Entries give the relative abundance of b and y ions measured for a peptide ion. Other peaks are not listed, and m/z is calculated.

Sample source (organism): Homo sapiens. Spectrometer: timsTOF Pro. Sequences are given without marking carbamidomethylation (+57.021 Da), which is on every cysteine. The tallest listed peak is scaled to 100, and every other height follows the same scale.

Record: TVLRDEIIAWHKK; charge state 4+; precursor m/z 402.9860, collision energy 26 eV
```text
[275.208,74] y2
[293.171,100] b5(2+)
[412.267,30] y3
[470.309,59] b4
[585.336,75] b5
[598.346,35] y4
[599.335,51] b10(2+)
[669.383,51] y5
[782.467,42] y6
[827.462,66] b7
```

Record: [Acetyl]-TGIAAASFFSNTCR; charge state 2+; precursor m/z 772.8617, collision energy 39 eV
```text
[314.171,76] b3
[335.150,46] y2
[385.208,100] b4
[436.197,71] y3
[456.245,90] b5
[527.282,36] b6
[550.240,28] y4
[614.314,33] b7
[637.272,36] y5
[784.341,44] y6
[931.409,34] y7
[1018.441,16] y8
[1089.478,41] y9
[1160.515,44] y10
[1231.552,52] y11
```

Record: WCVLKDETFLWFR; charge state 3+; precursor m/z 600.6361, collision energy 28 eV
```text
[347.117,53] b2
[508.267,20] y3
[621.351,61] y4
[677.861,100] y10(2+)
[727.396,69] y11(2+)
[768.419,75] y5
[807.411,69] y12(2+)
```